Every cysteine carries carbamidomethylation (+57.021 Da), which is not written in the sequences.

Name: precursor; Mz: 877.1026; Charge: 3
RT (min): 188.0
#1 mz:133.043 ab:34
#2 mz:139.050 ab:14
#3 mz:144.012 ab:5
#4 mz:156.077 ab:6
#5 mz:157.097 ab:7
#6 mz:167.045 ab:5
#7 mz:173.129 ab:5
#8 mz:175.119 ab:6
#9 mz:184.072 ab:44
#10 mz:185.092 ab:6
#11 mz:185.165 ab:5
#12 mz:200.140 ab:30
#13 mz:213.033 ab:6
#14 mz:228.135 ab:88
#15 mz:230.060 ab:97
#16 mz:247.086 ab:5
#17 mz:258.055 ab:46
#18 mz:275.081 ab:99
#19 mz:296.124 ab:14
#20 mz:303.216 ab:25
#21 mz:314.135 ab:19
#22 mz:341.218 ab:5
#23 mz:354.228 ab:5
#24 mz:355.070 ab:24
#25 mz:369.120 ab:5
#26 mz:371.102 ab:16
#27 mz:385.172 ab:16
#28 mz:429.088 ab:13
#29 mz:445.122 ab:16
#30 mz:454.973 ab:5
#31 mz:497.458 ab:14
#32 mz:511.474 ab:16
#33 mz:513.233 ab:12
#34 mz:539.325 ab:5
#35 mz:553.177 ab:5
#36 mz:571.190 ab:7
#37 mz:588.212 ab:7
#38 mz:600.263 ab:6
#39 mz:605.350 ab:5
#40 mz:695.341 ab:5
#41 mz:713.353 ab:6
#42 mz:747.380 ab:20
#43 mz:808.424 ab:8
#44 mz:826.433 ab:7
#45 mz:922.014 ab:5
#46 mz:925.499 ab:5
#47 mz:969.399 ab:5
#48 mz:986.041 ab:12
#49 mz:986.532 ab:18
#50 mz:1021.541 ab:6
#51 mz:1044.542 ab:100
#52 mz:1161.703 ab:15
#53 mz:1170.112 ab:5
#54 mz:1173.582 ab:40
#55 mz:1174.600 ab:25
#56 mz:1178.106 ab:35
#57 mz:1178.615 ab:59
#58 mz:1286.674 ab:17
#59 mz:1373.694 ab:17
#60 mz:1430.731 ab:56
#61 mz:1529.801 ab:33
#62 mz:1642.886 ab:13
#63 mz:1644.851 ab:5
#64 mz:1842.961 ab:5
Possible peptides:
1. CNPSEAGASLLVGSIEPSLSNQDRK | 0.99
Precursor mass error: +1.8 ppm
Neutral mass: 2628.286 Da
Fragment assignments:
133.043: a1
157.097: internal VG
185.092: internal PS
247.086: a2
258.055: b2-NH3
275.081: b2
296.124: internal PSE-H2O
303.216: y2
314.135: internal PSE
385.172: internal PSEA
513.233: internal PSEAGA
571.190: b5-NH3
588.212: b5
747.380: y6
922.014: y17++
969.399: b10-H2O
986.041: y19++
1021.541: y20++
1044.542: y9
1173.582: y10
1178.106: y23++
1178.615: y23++ isotope
1286.674: y11
1373.694: y12
1430.731: y13
1529.801: y14
1642.886: y15
1842.961: y17

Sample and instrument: Species sampled: Homo sapiens. Conditions of this sample: strain: HEK293T; material: cells; method: Q Exactive, data-dependent MS/MS. Proteins were cut into peptides with trypsin. Fragmentation by HCD.